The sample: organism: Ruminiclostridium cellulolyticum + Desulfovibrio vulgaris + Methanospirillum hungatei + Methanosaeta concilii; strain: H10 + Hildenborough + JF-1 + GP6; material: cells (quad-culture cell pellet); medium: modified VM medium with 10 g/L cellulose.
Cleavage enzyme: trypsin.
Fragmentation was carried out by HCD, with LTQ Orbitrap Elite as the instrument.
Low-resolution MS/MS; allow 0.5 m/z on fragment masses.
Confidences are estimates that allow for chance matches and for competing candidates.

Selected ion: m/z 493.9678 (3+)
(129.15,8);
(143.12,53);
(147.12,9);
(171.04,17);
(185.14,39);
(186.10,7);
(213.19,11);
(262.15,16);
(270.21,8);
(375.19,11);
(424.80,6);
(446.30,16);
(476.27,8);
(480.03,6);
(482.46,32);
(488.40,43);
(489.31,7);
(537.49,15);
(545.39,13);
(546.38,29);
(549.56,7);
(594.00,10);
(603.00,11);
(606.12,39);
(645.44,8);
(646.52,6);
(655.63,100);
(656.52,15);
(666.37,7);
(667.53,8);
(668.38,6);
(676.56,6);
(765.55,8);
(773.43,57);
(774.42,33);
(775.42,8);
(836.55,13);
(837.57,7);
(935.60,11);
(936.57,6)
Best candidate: GIVLREPAVVAIDK
ID confidence: 99%
Theoretical neutral mass: 1478.8821 Da
Precursor error: -0.3 ppm
Matched intensity: 48%
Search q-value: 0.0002
Protein: Cell shape-determining protein MreB (mreB, B8I068)
Protein positions: 24-37
Organism: Ruminiclostridium cellulolyticum
Measured neutral mass: 1478.882 Da
Residues the ladder does not order: G1-I2, R5-P7
Peak labels: y12++ 655.63, a2 143.12, y11++ 606.12, b2 171.04, y2 262.15, y4 446.30, b8 836.55, y5 545.39, b9 935.60, y3 375.19, y1 147.12, y1-H2O 129.15, b13++ 667.53, b7 765.55, b3 270.21, y10++ 549.56, b8 isotope 837.57, b9 isotope 936.57